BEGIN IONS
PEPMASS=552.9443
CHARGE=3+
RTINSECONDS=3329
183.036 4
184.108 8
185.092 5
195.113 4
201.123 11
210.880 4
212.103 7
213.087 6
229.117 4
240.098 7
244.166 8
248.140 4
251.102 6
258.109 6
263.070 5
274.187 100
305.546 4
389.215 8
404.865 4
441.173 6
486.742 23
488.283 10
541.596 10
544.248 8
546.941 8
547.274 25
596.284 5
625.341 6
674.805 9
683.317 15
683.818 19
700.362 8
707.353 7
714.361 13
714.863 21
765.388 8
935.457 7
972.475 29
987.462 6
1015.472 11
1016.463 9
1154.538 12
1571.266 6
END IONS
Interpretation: QTGAFRENQHVDVR
Reliability: fairly high, 90%
Modifications: none; Chemical formula: C69H109N25O23; Mass error: -1.1 ppm; Cleavages seen: 5 of 13; Species: Chlorobaculum tepidum; Observed mass: 1655.811 Da; Residues whose order the peaks leave open: Q1-T2, G3-Q9, V13-R14
Peak labels: [(274.187, "y2"), (547.274, "p-NH3³⁺"), (714.863, "y12²⁺ M+1"), (683.818, "b12-H2O²⁺ M+1"), (683.317, "b12-H2O²⁺"), (714.361, "y12²⁺"), (488.283, "y4"), (389.215, "y3"), (546.941, "p-H2O³⁺"), (212.103, "b2-H2O"), (213.087, "b2-NH3"), (625.341, "y5"), (195.113, "y3²⁺")]

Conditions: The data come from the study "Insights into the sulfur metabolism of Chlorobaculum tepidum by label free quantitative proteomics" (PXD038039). The specimen is from Chlorobaculum tepidum TLS. Experimental condition: material: whole cell lysate; time: 20 hours post incubation. The protein sample was treated with trypsin for digestion. Fragmentation type: HCD.